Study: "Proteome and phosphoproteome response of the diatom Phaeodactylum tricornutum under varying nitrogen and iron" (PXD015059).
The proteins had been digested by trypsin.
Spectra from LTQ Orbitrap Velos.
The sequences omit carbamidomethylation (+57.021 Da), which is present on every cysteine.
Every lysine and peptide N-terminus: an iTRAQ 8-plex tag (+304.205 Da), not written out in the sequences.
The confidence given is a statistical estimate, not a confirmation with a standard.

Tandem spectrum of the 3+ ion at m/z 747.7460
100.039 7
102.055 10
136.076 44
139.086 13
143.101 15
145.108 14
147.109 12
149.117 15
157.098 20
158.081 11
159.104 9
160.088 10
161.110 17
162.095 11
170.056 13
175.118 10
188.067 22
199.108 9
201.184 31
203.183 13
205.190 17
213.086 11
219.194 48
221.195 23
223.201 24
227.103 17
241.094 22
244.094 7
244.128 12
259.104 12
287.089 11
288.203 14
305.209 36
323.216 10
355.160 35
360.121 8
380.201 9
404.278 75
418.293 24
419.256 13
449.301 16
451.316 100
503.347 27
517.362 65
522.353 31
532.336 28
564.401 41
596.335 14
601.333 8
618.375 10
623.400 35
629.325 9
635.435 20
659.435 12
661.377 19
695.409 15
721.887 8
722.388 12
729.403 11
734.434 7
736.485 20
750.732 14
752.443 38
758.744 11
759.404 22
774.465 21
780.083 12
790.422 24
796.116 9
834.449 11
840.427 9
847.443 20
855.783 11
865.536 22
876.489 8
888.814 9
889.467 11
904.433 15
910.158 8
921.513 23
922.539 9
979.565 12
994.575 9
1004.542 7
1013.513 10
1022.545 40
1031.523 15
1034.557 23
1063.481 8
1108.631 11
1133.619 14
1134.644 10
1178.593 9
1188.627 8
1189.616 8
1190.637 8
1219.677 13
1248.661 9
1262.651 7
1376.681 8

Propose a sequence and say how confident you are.
  VVGVDM[Oxidation]TPEQLETAK - 99%

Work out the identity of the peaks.
451.32 → y1
522.35 → y2
623.40 → y3
752.44 → y4
1219.68 → y8
404.28 → b1
503.35 → b2
659.44 → b4
774.47 → b5
1022.55 → b7
734.43 → y4-H2O
601.33 → y8-H2O 2+
1004.54 → b7-H2O
355.16 → internal-PEQ
102.06 → immonium E
305.21 → whole tag

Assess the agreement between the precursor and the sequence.
Computed m/z 747.7467, giving -1.0 ppm error.

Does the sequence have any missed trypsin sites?
Zero missed sites.

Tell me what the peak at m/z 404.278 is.
The identity of the m/z 404.278 peak is b1: the first residue (V), charge 1+.

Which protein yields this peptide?
Arsenite methyltransferase (PHATRDRAFT_39627, B7G968), residues 135 to 149.